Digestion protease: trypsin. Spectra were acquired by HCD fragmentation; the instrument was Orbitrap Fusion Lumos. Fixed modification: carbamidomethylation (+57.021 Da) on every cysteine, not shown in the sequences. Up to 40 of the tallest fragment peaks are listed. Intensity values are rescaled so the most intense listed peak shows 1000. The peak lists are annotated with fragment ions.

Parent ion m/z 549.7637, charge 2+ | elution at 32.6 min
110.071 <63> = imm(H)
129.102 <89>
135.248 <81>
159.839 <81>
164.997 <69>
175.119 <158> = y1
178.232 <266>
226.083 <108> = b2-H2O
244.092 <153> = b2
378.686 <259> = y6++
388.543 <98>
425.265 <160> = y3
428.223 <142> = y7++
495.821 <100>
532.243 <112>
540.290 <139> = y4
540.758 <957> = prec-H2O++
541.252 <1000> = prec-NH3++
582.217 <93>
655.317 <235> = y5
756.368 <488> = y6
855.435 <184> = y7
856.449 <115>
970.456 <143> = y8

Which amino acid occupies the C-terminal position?
Arginine [R].

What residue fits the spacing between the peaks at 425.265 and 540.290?
A difference of 115.025 is observed; it matches aspartate (D), residue mass 115.027.

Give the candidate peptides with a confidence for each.
QDVTDDHIR
Estimated confidence: firm
Other contenders: none

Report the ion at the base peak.
m/z 541.252 represents prec-NH3++, namely the whole peptide after loss of ammonia.